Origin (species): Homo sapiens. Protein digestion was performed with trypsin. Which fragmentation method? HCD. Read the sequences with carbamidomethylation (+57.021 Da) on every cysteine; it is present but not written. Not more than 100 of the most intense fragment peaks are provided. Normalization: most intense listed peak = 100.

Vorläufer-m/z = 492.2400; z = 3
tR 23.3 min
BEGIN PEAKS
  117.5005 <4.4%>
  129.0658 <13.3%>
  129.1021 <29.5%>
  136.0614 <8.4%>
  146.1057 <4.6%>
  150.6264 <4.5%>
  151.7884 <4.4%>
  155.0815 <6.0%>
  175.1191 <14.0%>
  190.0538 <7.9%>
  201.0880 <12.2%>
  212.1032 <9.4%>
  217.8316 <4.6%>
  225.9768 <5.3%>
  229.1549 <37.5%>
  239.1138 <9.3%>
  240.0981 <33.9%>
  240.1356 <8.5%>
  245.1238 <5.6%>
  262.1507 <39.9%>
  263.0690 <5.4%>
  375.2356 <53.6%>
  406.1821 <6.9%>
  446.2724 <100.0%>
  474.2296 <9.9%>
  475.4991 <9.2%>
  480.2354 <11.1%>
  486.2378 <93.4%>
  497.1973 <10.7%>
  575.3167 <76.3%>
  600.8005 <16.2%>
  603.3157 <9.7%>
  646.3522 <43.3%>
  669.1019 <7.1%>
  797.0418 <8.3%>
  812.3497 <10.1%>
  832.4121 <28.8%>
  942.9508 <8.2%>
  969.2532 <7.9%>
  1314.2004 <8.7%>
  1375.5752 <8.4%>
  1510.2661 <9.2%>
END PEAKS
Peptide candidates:
#1 QQQ[Deamidated]EKGEAEALSR, 0.80
#2 QQ[Deamidated]QEKGEAEALSR, 0.05
Protein: Partner of Y14 and mago (PYM1, Q9BRP8) | Position in protein: 99-111 | Protein's organism: Homo sapiens
Fragment annotation, taking the likeliest candidate:
175.1191	y1
201.0880	internal EA
239.1138	b2-H2O
240.0981	b2-NH3
245.1238	y2-NH3
262.1507	y2
375.2356	y3
406.1821	b7-H2O^2
446.2724	y4
486.2378	p-H2O^3
497.1973	b4-H2O
575.3167	y5
600.8005	y11-H2O^2
646.3522	y6
812.3497	b7-NH3
832.4121	y8